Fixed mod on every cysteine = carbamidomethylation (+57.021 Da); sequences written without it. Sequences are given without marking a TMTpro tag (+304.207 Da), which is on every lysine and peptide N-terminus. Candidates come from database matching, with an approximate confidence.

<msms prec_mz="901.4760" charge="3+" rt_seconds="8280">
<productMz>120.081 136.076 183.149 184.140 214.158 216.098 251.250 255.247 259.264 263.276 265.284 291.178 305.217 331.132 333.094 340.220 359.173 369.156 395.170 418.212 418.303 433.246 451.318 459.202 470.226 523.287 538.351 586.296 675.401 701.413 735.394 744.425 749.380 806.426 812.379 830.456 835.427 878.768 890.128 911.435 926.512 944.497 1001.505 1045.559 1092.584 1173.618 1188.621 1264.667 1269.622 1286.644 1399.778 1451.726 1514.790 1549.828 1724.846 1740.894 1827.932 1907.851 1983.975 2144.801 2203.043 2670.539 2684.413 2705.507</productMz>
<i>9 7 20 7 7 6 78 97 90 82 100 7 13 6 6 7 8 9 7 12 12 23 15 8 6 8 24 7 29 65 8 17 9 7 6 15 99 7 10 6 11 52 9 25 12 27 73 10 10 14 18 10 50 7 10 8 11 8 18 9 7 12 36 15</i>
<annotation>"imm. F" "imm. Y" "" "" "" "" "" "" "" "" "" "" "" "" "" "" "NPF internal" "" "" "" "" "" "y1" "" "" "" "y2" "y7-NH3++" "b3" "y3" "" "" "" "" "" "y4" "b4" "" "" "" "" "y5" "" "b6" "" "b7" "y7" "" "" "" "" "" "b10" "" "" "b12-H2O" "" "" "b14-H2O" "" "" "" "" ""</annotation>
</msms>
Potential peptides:
#1 LEQCPLQLNNPFNEYSK [high]
Chemical formula: C108[13C]14H190N26[15N]4O36S; Mass error: +1.1 ppm; Explained intensity: 37%; Cleavages seen: 10 of 16

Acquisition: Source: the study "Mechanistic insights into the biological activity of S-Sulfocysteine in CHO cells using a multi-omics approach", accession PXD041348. Organism of origin: Cricetulus griseus. Sample conditions: run type: fraction series; strain: CHO-K1 GS; material: cells; extract: tryptic peptides, high pH reversed-phase fraction; fraction: fraction 3. The digest was prepared with trypsin. Data acquired on timsTOF Pro.